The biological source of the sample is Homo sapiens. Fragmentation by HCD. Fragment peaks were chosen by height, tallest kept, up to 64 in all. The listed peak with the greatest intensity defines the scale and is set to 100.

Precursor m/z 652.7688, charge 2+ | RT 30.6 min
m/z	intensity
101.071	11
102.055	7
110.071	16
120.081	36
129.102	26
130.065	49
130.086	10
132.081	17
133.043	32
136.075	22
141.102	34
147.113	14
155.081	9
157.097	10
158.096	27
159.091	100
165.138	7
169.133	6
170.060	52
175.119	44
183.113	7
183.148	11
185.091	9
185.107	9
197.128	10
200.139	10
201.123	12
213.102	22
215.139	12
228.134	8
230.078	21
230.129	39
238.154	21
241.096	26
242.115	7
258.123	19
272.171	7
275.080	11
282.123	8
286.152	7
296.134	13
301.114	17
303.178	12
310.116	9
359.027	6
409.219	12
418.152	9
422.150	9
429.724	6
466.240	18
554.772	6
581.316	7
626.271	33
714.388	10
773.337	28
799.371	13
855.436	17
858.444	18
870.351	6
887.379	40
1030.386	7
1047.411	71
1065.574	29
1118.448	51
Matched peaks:
- 175.119: y1 +R
- 303.178: y2 +Q
- 466.240: y3 +Y
- 626.271: y4 +C(cam)
- 773.337: y5 +F
- 887.379: y6 +N
- 1047.411: y7 +C(cam)
- 1118.448: y8 +A
- 258.123: b2 +WA
- 418.152: b3 +C(cam)
- 286.152: y2-NH3
- 870.351: y6-NH3
- 1030.386: y7-NH3
- 230.129: a2
- 275.080: internal-C(cam)N
- 422.150: internal-C(cam)NF
- 101.071: imm(Q)
- 120.081: imm(F)
- 133.043: imm(C(cam))
- 136.075: imm(Y)
- 159.091: imm(W)
Proposed peptides:
1) WAC(cam)NFC(cam)YQR 0.99
Mods: carbamidomethylation on C3 and carbamidomethylation on C6
Calculated mass: 1303.5226 Da
Explained intensity: 48%
Precursor neutral mass: 1303.523 Da
Order not shown by the fragments: none